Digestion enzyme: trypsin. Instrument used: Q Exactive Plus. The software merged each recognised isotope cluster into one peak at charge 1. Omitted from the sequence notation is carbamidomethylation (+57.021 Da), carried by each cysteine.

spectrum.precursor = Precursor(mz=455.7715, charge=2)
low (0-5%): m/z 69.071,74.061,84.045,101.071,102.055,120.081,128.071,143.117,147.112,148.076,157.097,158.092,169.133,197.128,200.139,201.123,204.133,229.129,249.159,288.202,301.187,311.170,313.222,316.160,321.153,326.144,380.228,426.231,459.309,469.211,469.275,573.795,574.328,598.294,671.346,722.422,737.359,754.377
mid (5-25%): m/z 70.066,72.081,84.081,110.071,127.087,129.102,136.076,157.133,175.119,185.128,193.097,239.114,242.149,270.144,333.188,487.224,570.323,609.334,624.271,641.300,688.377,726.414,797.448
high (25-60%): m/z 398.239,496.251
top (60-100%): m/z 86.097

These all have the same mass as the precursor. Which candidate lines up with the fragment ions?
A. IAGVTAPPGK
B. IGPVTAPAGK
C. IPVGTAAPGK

Candidate A. Matching b and y ions: 10 for A, 3 for B and 4 for C.

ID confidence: 99%
Explained peaks:
- y1, 147.112
- y2, 204.133
- y3, 301.187
- y4, 398.239
- y5, 469.275
- y6, 570.323
- y8, 726.414
- y9, 797.448
- b2, 185.128
- b3, 242.149
- y1-H2O, 129.102
- y4-H2O, 380.228
- a2, 157.133
- int GV, 157.097
- int VT, 201.123
- int TAP, 270.144
- immonium P, 70.066
- immonium V, 72.081
- immonium T, 74.061
- immonium K-NH3, 84.081
- immonium L/I, 86.097